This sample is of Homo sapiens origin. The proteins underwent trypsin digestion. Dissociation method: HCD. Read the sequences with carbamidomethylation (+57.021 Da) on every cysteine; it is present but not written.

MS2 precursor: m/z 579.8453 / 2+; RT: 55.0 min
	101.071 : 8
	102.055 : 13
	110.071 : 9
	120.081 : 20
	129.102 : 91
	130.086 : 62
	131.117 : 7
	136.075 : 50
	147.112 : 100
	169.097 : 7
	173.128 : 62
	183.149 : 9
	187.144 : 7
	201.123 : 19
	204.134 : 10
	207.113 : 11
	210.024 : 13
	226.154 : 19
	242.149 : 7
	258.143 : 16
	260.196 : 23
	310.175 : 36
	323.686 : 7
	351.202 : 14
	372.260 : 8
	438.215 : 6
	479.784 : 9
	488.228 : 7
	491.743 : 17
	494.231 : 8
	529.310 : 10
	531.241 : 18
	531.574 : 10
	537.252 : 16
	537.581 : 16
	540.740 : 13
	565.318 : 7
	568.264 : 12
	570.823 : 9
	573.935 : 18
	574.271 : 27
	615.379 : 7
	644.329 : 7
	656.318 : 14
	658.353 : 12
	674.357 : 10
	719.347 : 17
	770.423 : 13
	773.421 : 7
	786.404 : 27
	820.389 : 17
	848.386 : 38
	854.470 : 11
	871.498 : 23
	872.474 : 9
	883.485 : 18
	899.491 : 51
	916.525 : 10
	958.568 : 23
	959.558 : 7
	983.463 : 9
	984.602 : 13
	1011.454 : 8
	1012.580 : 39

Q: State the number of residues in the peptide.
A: Residues: 10.

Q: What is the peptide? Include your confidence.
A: SLTERAQLLK (0.98)

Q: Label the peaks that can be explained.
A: [(147.112, "y1"), (260.196, "y2"), (958.568, "y8"), (479.784, "y8^2+"), (201.123, "b2"), (658.353, "b6"), (786.404, "b7"), (899.491, "b8"), (1012.580, "b9"), (129.102, "y1-18"), (130.086, "y1-17"), (173.128, "a2"), (871.498, "a8"), (101.071, "Q immonium"), (102.055, "E immonium")]

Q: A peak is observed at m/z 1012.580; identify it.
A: The peak at m/z 1012.580 comes from b9, that is, the first 9 residues (SLTERAQLL), charge 1+.

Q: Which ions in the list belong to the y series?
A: y1, y2 and y8.

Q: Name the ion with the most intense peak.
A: m/z 147.112 is y1: the last residue (K), charge 1+.